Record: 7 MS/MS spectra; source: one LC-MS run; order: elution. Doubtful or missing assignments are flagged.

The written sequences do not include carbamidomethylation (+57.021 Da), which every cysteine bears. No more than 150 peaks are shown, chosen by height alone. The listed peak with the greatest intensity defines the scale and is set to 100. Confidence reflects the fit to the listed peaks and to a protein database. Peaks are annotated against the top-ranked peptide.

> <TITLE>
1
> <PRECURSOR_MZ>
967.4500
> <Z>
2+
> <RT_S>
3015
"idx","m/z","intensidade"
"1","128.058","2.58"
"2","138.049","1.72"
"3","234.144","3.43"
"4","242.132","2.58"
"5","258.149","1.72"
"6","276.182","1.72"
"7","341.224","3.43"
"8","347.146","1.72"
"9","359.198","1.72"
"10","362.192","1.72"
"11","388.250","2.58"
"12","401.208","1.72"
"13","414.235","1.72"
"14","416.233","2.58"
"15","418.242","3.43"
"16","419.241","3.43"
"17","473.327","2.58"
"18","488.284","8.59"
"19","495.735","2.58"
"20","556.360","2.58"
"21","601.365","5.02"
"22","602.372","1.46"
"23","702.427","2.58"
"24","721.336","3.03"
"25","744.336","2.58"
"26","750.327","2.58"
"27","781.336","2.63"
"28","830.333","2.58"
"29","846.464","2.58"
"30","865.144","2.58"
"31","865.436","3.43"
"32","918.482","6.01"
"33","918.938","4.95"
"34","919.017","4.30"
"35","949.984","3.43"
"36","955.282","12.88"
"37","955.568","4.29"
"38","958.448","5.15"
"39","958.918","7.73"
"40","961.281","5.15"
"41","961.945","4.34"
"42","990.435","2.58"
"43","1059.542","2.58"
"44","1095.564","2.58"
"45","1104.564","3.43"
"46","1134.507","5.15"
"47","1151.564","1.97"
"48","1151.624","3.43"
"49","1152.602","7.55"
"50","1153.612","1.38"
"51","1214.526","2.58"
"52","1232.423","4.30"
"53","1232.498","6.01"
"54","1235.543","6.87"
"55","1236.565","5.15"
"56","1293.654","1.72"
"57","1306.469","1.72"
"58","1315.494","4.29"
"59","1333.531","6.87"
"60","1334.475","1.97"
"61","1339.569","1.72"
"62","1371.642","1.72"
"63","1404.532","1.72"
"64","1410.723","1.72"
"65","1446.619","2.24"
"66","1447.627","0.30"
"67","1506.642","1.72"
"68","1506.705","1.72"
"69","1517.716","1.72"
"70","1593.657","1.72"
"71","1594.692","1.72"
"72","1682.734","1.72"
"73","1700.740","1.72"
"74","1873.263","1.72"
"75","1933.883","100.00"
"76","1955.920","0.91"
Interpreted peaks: 234.144 y2 | 830.333 y8 | 1232.498 y14 | 1333.531 y15 | 1446.619 y16 | 1593.657 y17 | 341.224 b3 | 488.284 b4 | 601.365 b5 | 702.427 b6 | 846.464 b8 | 1104.564 b12 | 1700.740 b18 | 990.435 y12-H3PO4 | 495.735 y12-H3PO4^2+ | 1134.507 y14-H3PO4 | 1235.543 y15-H3PO4 | 1315.494 y15-H2O | 1682.734 b18-H2O | 958.448 p-H2O^2+ | 958.918 p-NH3^2+ | 1933.883 p | 602.372 b5 isotope | 1447.627 y16 isotope
Candidates, best first:
#1 VLQFITGSGGGSSGDS[Phospho]GISK 55%
#2 VLQFITGSGGGSS[Phospho]GDSGISK 30%

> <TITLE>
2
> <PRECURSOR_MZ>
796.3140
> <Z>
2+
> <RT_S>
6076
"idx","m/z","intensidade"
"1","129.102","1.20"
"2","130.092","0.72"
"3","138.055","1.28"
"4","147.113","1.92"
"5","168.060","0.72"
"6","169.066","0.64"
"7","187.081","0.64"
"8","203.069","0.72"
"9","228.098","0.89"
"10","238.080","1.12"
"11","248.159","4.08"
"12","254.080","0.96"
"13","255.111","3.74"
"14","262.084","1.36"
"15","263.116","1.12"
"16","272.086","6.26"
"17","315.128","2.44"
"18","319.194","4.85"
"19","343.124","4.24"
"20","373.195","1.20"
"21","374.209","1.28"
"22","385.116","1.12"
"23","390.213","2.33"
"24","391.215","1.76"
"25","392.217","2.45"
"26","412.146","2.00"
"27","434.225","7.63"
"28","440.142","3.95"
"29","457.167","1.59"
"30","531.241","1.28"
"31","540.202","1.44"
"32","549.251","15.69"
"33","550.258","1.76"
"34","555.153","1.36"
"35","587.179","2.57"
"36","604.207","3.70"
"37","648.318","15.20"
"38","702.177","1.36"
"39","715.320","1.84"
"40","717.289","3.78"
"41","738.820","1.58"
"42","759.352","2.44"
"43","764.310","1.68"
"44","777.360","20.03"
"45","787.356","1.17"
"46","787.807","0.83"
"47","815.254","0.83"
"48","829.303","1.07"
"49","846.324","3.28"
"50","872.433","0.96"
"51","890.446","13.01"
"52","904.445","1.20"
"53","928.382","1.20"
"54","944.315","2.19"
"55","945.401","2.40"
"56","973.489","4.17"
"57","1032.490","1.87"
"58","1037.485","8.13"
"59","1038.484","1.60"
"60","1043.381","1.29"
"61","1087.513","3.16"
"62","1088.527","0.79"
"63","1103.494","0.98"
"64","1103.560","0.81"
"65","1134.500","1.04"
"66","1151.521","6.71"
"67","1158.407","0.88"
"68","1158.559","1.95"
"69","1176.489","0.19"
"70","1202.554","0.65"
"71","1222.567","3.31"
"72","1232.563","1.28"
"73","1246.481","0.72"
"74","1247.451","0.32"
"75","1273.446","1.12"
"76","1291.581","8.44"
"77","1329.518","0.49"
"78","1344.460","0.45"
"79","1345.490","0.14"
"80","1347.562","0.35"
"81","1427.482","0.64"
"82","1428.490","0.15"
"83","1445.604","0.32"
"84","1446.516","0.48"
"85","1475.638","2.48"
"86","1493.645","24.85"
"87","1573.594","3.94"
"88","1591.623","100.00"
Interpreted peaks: 147.113 y1 | 248.159 y2 | 319.194 y3 | 434.225 y4 | 549.251 y5 | 648.318 y6 | 777.360 y7 | 890.446 y8 | 1037.485 y9 | 1151.521 y10 | 1222.567 y11 | 203.069 b2 | 555.153 b5 | 702.177 b6 | 815.254 b7 | 944.315 b8 | 1043.381 b9 | 1158.407 b10 | 1273.446 b11 | 1344.460 b12 | 129.102 y1-H2O | 531.241 y5-H2O | 759.352 y7-H2O | 872.433 y8-H2O | 973.489 y9-CH4SO | 1134.500 y10-NH3 | 1158.559 y11-CH4SO | 1291.581 y12-H3PO4 | 272.086 b3-H3PO4 | 343.124 b4-H3PO4 | 457.167 b5-H3PO4 | 604.207 b6-H3PO4 | 717.289 b7-H3PO4 | 846.324 b8-H3PO4 | 945.401 b9-H3PO4 | 1246.481 b12-H3PO4 | 1347.562 b13-H3PO4 | 1427.482 b13-H2O | 764.310 p-CH4SO^2+ | 787.807 p-NH3^2+ | 1591.623 p | 262.084 internal NM[Oxidation] | 550.258 y5 isotope | 1038.484 y9 isotope | 1428.490 b13-H2O isotope
Candidates, best first:
#1 SDS[Phospho]ANM[Oxidation]LEVDDATK 85%
#2 S[Phospho]DSANM[Oxidation]LEVDDATK 15%

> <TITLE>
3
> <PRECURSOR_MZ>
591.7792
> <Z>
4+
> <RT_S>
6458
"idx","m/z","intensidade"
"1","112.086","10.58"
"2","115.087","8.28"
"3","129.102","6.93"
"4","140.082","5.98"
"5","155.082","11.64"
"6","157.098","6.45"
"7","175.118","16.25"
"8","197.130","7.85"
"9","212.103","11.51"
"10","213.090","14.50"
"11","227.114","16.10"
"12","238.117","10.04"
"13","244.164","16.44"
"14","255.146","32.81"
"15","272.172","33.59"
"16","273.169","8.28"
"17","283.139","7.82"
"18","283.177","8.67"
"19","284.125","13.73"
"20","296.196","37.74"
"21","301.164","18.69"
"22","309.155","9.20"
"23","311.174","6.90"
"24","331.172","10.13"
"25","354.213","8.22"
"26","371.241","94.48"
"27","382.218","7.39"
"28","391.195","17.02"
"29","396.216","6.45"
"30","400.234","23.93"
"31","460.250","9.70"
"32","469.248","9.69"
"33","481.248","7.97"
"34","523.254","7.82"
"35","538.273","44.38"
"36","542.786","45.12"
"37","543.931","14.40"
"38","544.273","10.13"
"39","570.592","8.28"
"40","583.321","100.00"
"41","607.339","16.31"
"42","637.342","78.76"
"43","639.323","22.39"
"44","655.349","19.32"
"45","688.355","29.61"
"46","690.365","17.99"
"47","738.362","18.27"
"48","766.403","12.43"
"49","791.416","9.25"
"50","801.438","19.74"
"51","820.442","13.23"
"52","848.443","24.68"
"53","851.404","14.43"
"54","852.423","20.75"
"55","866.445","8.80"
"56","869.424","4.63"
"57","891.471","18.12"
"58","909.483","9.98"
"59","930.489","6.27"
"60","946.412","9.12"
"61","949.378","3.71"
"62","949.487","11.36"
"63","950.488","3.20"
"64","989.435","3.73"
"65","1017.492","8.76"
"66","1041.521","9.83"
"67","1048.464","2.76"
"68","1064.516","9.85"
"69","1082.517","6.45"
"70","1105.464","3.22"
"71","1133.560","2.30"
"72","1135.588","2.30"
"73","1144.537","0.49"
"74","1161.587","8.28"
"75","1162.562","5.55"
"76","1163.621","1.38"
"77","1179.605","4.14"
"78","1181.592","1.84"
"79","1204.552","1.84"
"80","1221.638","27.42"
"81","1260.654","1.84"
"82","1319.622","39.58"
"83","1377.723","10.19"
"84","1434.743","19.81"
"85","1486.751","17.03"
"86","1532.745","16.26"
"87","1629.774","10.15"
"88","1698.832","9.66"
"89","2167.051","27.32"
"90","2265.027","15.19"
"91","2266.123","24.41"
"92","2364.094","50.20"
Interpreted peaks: 175.118 y1 | 272.172 y2 | 371.241 y3 | 583.321 y5 | 909.483 y8 | 1319.622 y11 | 738.362 y13^2+ | 1532.745 y14 | 1629.774 y15 | 543.931 y15^3+ | 2265.027 y21 | 157.098 b2 | 400.234 b4 | 946.412 b10 | 523.254 b11^2+ | 255.146 y2-NH3 | 354.213 y3-NH3 | 469.248 y4-NH3 | 891.471 y8-H2O | 1135.588 y10-NH3 | 1221.638 y11-H3PO4 | 1377.723 y13-H3PO4 | 1434.743 y14-H3PO4 | 766.403 y15-H3PO4^2+ | 2167.051 y21-H3PO4 | 382.218 b4-H2O | 637.342 b7-H3PO4 | 791.416 b9-H3PO4 | 396.216 b9-H3PO4^2+ | 848.443 b10-H3PO4 | 129.102 a2 | 2364.094 p | 155.082 internal PG | 197.130 internal VP | 212.103 internal PGG | 301.164 internal GSR | 311.174 internal PGGV
Candidates, best first:
#1 VGSRPGT[Phospho]PGGVS[Phospho]SRPQTPDVPR 45%
#2 VGSRPGT[Phospho]PGGVSSRPQT[Phospho]PDVPR 20%
#3 VGSRPGT[Phospho]PGGVSS[Phospho]RPQTPDVPR 20%
#4 VGS[Phospho]RPGTPGGVS[Phospho]SRPQTPDVPR 10%

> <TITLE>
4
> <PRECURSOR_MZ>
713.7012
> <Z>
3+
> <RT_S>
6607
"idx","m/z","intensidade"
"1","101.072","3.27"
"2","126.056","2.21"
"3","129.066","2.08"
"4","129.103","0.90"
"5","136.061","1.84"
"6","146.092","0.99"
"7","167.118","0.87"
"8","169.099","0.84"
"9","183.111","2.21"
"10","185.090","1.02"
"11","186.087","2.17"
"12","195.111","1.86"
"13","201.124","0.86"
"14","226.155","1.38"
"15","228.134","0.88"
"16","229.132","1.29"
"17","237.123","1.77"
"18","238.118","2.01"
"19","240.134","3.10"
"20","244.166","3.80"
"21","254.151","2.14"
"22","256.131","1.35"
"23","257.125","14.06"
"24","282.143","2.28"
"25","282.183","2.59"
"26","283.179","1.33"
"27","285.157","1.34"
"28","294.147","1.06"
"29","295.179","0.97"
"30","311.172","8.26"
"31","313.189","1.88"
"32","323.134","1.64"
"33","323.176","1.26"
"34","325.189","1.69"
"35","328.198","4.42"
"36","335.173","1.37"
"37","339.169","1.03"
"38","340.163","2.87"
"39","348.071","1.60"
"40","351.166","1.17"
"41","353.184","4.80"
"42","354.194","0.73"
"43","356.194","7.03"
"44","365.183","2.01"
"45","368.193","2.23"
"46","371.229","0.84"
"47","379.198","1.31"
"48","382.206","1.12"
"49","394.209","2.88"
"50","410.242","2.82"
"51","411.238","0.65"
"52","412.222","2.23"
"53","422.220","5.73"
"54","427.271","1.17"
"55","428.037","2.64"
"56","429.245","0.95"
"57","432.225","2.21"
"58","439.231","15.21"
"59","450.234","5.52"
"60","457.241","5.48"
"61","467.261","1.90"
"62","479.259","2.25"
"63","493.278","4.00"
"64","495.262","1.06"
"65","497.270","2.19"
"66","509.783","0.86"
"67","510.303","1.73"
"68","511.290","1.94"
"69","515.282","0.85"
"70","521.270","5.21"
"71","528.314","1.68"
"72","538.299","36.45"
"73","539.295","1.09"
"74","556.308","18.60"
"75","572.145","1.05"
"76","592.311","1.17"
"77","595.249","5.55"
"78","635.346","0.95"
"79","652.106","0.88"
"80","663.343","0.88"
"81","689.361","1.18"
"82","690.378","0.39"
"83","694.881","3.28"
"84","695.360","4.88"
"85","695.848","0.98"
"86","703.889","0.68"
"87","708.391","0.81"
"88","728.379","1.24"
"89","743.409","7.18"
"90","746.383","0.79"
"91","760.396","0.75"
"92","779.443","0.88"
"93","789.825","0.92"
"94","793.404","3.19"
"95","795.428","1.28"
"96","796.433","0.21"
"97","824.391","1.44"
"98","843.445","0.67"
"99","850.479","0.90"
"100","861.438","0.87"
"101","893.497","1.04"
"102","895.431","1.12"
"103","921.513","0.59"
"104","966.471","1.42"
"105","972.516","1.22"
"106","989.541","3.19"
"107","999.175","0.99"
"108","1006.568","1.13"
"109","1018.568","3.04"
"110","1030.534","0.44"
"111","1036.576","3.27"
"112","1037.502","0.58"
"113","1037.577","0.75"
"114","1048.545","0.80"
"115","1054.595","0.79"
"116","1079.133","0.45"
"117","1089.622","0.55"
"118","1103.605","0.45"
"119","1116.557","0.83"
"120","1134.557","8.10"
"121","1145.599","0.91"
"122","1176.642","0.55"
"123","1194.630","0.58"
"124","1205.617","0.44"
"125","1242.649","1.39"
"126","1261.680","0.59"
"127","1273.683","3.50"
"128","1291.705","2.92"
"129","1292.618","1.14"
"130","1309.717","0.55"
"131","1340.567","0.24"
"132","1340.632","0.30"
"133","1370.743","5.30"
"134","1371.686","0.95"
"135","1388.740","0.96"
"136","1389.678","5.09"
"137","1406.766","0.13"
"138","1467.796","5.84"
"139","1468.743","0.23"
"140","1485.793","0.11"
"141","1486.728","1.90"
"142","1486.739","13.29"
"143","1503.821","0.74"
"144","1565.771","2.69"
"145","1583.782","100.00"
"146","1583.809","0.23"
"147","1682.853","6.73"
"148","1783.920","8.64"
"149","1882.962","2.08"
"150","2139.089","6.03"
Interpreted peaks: 244.166 y2 | 595.249 y5 | 824.391 y7 | 895.431 y8 | 966.471 y9 | 1037.502 y10 | 1134.557 y11 | 1292.618 y13 | 1389.678 y14 | 1486.728 y15 | 1583.782 y16 | 1682.853 y17 | 1882.962 y19 | 129.066 b2 | 257.125 b3 | 356.194 b4 | 457.241 b5 | 556.308 b6 | 129.103 y1-H2O | 226.155 y2-H2O | 313.189 y3-H3PO4 | 497.270 y5-H3PO4 | 1036.576 y11-H3PO4 | 1291.705 y14-H3PO4 | 694.881 y15-H3PO4^2+ | 1485.793 y16-H3PO4 | 1565.771 y16-H2O | 743.409 y16-H3PO4^2+ | 339.169 b4-NH3 | 439.231 b5-H2O | 538.299 b6-H2O | 635.346 b7-H2O | 101.072 a2 | 229.132 a3 | 328.198 a4 | 429.245 a5 | 528.314 a6 | 2139.089 p | 167.118 internal PP-CO | 169.099 internal AP | 183.111 internal VT-H2O | 186.087 internal GQ | 195.111 internal PP | 201.124 internal VT | 228.134 internal QV | 238.118 internal PSA-H2O | 240.134 internal APA | 256.131 internal PSA | 282.143 internal PPS | 285.157 internal GQV | 311.172 internal APAA | 353.184 internal PPSA | 379.198 internal PPPS | 412.222 internal PAAAT | 450.234 internal PPPSA | 521.270 internal PPSAPA | 1037.577 y11-H3PO4 isotope
Candidates, best first:
#1 AGQVTVPPPSAPAAATKPSS[Phospho]PK 90%
#2 AGQVTVPPPSAPAAATKPS[Phospho]SPK 5%

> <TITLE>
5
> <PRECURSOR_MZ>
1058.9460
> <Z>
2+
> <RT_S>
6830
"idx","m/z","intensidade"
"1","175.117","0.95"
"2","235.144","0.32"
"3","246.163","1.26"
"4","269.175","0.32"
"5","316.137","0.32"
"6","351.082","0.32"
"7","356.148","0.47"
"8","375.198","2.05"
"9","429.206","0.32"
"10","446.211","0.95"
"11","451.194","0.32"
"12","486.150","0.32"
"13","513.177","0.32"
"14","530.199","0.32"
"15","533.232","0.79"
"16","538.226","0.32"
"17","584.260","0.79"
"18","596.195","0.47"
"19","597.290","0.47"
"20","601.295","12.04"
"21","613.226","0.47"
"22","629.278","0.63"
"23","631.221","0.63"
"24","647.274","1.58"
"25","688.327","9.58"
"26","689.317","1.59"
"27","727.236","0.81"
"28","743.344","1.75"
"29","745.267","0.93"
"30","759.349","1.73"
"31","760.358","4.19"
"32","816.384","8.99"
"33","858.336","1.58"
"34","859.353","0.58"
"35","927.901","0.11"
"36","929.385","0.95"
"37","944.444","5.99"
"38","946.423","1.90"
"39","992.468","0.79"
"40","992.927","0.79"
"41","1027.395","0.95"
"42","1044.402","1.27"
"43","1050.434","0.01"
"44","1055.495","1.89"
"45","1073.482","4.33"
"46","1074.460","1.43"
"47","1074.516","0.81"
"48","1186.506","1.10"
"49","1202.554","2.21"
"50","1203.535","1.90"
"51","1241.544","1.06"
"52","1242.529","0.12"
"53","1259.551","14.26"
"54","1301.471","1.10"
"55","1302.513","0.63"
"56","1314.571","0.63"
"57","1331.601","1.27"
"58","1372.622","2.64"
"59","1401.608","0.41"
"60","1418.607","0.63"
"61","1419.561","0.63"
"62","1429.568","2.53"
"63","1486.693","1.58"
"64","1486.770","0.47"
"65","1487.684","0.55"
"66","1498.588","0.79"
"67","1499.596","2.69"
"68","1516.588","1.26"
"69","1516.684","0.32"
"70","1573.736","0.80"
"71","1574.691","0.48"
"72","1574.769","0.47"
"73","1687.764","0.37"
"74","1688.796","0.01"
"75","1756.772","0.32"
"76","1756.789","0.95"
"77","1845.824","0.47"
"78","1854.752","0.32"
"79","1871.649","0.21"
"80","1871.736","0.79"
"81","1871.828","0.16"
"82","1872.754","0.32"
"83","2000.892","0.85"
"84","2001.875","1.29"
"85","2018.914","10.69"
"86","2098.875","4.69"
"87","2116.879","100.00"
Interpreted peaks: 175.117 y1 | 375.198 y3 | 601.295 y5 | 688.327 y6 | 759.349 y7 | 816.384 y8 | 944.444 y9 | 1073.482 y10 | 1259.551 y12 | 1372.622 y13 | 1486.693 y14 | 1854.752 y17 | 631.221 b5 | 745.267 b6 | 858.336 b7 | 1044.402 b9 | 1429.568 b13 | 1516.588 b14 | 1871.736 b17 | 584.260 y5-NH3 | 1241.544 y12-H2O | 1242.529 y12-NH3 | 1756.772 y17-H3PO4 | 446.211 b4-H2O | 533.232 b5-H3PO4 | 647.274 b6-H3PO4 | 727.236 b6-H2O | 760.358 b7-H3PO4 | 946.423 b9-H3PO4 | 1027.395 b9-NH3 | 1203.535 b11-H3PO4 | 1331.601 b13-H3PO4 | 1418.607 b14-H3PO4 | 1498.588 b14-H2O | 235.144 a2 | 1050.434 p-NH3^2+ | 2116.879 p | 356.148 internal PEE | 1872.754 b17 isotope
Candidates, best first:
#1 VYSNS[Phospho]NLGEEQGASPEEAR 50%
#2 VYS[Phospho]NSNLGEEQGASPEEAR 45%

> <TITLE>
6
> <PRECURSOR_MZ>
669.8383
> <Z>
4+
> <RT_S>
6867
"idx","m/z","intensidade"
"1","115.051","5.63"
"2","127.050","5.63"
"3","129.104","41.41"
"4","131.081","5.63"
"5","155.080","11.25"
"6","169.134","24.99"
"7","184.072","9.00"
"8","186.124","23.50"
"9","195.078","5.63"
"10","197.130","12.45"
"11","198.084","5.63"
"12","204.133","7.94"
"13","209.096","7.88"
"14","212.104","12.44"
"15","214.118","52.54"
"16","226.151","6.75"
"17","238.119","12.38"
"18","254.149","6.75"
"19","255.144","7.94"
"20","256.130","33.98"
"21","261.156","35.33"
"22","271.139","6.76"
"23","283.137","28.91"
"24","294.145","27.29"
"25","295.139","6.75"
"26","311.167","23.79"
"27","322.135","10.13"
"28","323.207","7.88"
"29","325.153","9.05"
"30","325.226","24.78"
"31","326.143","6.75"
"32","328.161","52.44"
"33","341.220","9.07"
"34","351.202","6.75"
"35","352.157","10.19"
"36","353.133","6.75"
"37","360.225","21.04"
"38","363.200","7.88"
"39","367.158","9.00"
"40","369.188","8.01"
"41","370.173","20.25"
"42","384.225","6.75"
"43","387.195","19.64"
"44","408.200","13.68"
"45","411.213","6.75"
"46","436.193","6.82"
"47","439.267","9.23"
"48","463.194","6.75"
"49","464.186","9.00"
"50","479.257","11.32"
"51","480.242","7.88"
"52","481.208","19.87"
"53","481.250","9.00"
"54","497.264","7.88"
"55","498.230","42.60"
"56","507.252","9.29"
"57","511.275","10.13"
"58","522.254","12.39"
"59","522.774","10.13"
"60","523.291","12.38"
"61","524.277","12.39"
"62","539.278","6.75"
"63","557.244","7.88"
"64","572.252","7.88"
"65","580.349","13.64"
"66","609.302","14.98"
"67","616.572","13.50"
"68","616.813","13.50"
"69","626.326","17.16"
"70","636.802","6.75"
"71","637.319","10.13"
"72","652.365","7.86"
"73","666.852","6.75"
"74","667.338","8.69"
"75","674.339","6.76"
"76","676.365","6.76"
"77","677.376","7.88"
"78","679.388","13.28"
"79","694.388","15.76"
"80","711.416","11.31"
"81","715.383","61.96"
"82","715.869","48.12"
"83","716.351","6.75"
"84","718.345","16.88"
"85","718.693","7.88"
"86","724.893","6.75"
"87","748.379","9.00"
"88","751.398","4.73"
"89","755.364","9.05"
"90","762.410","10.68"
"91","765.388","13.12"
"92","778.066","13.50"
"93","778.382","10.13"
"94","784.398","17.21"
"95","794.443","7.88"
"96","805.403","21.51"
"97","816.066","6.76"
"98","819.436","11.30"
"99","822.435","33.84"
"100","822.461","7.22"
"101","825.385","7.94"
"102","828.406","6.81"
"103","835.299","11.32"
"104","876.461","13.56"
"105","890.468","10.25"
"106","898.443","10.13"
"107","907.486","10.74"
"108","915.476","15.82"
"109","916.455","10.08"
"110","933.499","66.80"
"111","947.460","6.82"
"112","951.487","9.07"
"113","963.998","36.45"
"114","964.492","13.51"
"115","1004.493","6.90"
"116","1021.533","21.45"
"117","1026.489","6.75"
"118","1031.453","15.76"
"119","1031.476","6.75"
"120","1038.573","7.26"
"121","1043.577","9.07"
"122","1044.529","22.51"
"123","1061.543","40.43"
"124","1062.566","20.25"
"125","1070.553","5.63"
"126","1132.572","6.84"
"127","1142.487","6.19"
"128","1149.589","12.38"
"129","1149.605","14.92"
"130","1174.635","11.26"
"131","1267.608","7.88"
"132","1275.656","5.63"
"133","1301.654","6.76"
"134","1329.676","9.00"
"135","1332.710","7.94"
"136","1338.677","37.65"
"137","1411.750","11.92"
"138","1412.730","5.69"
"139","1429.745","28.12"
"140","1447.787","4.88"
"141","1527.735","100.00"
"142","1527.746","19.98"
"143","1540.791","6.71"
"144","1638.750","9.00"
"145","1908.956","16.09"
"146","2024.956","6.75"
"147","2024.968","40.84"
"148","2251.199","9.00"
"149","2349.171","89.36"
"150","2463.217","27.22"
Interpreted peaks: 204.133 y2 | 261.156 y3 | 131.081 y3^2+ | 360.225 y4 | 523.291 y5 | 679.388 y6 | 1031.453 y10 | 636.802 y12^2+ | 1527.735 y15 | 828.406 y16^2+ | 2024.968 y20 | 718.345 y21^3+ | 2349.171 y23 | 2463.217 y24 | 115.051 b2 | 214.118 b3 | 328.161 b4 | 524.277 b6 | 652.365 b7 | 907.486 b10 | 1021.533 b11 | 511.275 b11^2+ | 1149.605 b12 | 718.693 b22^3+ | 129.104 y1-H2O | 819.436 y8-H3PO4 | 876.461 y9-H3PO4 | 933.499 y10-H3PO4 | 1061.543 y11-H3PO4 | 1142.487 y11-NH3 | 1174.635 y12-H3PO4 | 1275.656 y13-H3PO4 | 1332.710 y14-H3PO4 | 666.852 y14-H3PO4^2+ | 1429.745 y15-H3PO4 | 715.383 y15-H3PO4^2+ | 755.364 y15-H2O^2+ | 1638.750 y16-NH3 | 915.476 y19-H3PO4^2+ | 963.998 y20-H3PO4^2+ | 2251.199 y23-H3PO4 | 1301.654 y26-NH3^2+ | 507.252 b6-NH3 | 890.468 b10-NH3 | 1132.572 b12-NH3 | 186.124 a3 | 155.080 internal PG | 169.134 internal PV-CO | 197.130 internal PV | 212.104 internal NP | 238.119 internal PGT-H2O | 256.130 internal PGT | 271.139 internal GVN | 325.226 internal PVK | 370.173 internal PGTN | 384.225 internal KPGT | 439.267 internal NPVK | 498.230 internal PGTNQ | 580.349 internal PVKPGT | 964.492 y20-H3PO4^2+ isotope
Candidates, best first:
#1 GGVNPVKPGTNQPGTLQGGGT[Phospho]RYVGGK 99%

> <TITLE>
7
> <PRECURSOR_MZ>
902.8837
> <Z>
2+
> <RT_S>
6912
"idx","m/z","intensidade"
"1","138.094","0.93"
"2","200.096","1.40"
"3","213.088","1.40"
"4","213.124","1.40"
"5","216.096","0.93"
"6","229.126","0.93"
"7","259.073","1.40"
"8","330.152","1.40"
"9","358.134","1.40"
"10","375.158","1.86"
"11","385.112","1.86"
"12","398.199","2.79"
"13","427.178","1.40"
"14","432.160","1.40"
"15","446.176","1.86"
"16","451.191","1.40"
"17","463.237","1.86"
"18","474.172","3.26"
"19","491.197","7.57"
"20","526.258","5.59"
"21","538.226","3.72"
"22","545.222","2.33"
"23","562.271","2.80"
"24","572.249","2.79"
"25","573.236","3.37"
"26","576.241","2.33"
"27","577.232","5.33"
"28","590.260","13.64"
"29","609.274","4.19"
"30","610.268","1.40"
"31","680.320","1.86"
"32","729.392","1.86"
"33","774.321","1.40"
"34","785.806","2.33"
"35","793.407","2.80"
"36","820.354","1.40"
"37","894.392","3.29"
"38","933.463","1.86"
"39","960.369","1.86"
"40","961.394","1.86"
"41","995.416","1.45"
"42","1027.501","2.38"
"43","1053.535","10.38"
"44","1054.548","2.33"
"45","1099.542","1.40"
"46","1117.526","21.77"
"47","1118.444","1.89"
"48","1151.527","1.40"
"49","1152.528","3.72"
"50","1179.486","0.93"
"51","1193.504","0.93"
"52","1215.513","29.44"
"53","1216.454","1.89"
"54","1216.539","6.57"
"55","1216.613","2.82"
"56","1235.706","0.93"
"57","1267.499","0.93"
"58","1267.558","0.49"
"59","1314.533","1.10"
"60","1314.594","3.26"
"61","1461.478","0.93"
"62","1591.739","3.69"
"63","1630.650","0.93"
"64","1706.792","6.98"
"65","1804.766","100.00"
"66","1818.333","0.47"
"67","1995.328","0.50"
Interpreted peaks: 451.191 y3 | 538.226 y4 | 609.274 y5 | 960.369 y8 | 1118.444 y10 | 1215.513 y11 | 1314.594 y12 | 216.096 b3 | 491.197 b5 | 590.260 b6 | 1267.558 b13 | 1630.650 b16 | 729.392 y7-CH4SO | 933.463 y9-H3PO4 | 1117.526 y11-H3PO4 | 1216.613 y12-H3PO4 | 474.172 b5-NH3 | 526.258 b6-CH4SO | 572.249 b6-H2O | 573.236 b6-NH3 | 1027.501 b11-H3PO4 | 1179.486 b12-NH3 | 1804.766 p
Candidates, best first:
#1 SGAQM[Oxidation]VPSAS[Phospho]IAASM[Oxidation]ER 80%
#2 SGAQM[Oxidation]VPS[Phospho]ASIAASM[Oxidation]ER 15%

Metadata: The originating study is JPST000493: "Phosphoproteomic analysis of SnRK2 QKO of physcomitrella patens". Sample conditions: organism: Physcomitrella patens. Proteolytic enzyme: trypsin. Run on TripleTOF 5600.